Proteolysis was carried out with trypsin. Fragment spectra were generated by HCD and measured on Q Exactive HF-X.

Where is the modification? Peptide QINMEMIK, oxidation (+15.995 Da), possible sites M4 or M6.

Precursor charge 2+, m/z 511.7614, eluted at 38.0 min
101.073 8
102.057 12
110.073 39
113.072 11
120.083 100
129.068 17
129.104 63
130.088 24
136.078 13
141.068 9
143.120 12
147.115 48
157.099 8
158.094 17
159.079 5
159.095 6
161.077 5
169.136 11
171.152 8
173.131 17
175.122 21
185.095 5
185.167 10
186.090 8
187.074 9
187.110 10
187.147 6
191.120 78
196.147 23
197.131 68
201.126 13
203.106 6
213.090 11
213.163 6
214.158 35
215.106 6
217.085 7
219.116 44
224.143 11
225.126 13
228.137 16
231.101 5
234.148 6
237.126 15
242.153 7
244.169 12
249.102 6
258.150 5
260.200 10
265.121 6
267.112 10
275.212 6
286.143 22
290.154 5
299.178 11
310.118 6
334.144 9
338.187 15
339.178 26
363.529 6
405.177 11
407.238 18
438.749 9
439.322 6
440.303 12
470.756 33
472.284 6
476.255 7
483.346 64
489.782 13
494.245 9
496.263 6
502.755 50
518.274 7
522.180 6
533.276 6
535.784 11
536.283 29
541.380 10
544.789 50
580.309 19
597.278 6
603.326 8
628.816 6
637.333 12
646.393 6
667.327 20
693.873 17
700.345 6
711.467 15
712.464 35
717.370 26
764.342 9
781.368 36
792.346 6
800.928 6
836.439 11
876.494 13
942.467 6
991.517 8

A fit to y3 at 407.238 and y4 at 536.283 is obtained with M6 and not with M4. The modification is assigned to M6: QINMEM(ox)IK.

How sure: firm, 99%
Fragment matches: y1-H2O at 129.104, parent-H2O++ at 502.755, y1 at 147.115, y6 at 781.368, a2 at 214.158, y4 at 536.283, y6-CH4SO at 717.370, y1-NH3 at 130.088, y5 at 667.327, y3 at 407.238, b3-H2O at 338.187, b2-NH3 at 225.126, imm. E at 102.057, b2-H2O at 224.143, y2 at 260.200, y6-NH3 at 764.342, y5-CH4SO at 603.326, a1 at 101.073, y4-H2O at 518.274, b2 at 242.153, y4-CH4SO at 472.284